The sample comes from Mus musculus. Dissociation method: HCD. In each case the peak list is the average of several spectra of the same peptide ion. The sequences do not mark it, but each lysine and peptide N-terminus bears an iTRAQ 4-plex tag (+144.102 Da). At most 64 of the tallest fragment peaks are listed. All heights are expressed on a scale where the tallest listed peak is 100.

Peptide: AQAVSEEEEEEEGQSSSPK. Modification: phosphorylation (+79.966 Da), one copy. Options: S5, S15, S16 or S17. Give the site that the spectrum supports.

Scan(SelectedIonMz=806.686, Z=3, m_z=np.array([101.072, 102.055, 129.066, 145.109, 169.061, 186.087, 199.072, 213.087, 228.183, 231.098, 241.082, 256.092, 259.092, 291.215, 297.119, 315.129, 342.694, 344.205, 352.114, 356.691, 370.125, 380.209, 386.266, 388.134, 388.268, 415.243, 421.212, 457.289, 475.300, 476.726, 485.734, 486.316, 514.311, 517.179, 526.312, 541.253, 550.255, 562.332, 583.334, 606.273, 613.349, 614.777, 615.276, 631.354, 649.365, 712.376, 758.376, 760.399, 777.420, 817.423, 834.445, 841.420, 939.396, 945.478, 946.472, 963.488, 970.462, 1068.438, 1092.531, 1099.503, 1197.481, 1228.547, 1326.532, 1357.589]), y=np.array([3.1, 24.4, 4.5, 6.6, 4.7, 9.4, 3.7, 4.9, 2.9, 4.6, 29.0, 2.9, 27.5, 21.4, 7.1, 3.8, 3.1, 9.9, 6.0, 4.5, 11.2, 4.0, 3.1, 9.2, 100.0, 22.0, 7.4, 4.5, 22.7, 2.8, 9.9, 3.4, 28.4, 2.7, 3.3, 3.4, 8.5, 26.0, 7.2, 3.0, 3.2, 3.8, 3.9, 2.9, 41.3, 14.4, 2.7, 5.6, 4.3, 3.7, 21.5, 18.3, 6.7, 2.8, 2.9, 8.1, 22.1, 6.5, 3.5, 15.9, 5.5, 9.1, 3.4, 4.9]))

With the modification at S5, the peptide reads AQAVS[Phospho]EEEEEEEGQSSSPK. The evidence from y5 at 649.365, y7 at 834.445 and y8 at 963.488 fits S5 and not S15. y4 at 562.332, y5 at 649.365 and y7 at 834.445 can be matched with the modification on S5, but not with it on S16. y3 at 475.300, y4 at 562.332 and y5 at 649.365: consistent with S5, not with S17.

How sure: 0.99
Ion assignments: 388.268 = y2; 649.365 = y5; 241.082 = internal EE-18; 514.311 = b4; 259.092 = internal EE; 562.332 = y4; 102.055 = immonium E; 475.300 = y3; 970.462 = b8-98; 415.243 = b3; 834.445 = y7; 291.215 = y1; 841.420 = b7-98; 1099.503 = b9-98; 712.376 = b6-98; 370.125 = internal EEE-18; 344.205 = b2; 186.087 = internal GQ; 388.134 = internal EEE; 1228.547 = b10-98; 963.488 = y8; 583.334 = b5-98; 297.119 = internal EGQ-18; 939.396 = b7; 145.109 = tag ion; 1068.438 = b8; 760.399 = y6-17; 1197.481 = b9; 1357.589 = b11-98; 231.098 = internal EE-28; 457.289 = y3-18; 777.420 = y6; 380.209 = y6-18^2+; 315.129 = internal EGQ; 817.423 = y7-17; 1092.531 = y9; 1326.532 = b10; 486.316 = a4; 101.072 = immonium Q; 631.354 = y5-18; 946.472 = y8-18 isotope; 945.478 = y8-18; 517.179 = internal EEEE